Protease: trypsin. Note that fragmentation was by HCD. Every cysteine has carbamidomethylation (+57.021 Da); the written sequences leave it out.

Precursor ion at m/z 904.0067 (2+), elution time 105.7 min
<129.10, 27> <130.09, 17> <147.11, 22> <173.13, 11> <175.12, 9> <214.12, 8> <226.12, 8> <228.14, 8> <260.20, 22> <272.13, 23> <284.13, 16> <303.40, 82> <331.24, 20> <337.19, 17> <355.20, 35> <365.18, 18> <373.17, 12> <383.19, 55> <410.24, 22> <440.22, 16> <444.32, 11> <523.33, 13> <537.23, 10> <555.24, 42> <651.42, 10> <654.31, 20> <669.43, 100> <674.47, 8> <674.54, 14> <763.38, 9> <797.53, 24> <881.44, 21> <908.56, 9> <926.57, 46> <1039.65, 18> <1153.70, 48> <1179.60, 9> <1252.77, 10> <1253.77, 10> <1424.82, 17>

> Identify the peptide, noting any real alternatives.
[-17.0265]-QATVGDVNIEKPGALALK
ID confidence: 0.99

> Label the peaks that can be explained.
[(129.10, "y1-H2O"), (130.09, "y1-NH3"), (147.11, "y1"), (214.12, "int. VN"), (226.12, "int. PGA"), (228.14, "int. NI"), (260.20, "y2"), (272.13, "int. VGD"), (284.13, "b3"), (331.24, "y3"), (355.20, "a4"), (365.18, "b4-H2O"), (373.17, "int. TVGD"), (383.19, "b4"), (410.24, "int. PGALA"), (440.22, "b5"), (444.32, "y4"), (523.33, "int. PGALAL"), (537.23, "b6-H2O"), (555.24, "b6"), (654.31, "b7"), (669.43, "y7"), (797.53, "y8"), (881.44, "b9"), (908.56, "y9-H2O"), (926.57, "y9"), (1039.65, "y10"), (1153.70, "y11"), (1252.77, "y12"), (1253.77, "y12 isotope"), (1424.82, "y14")]

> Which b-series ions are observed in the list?
b3, b4, b5, b6, b7 and b9.

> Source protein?
IP16171p (CG8628-RA, B3LF68), residues 43 to 60 (other genes whose proteins hold it: 1).

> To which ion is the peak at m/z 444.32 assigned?
The ion observed at m/z 444.32 is y4. It represents the last 4 residues (LALK), charge 1+.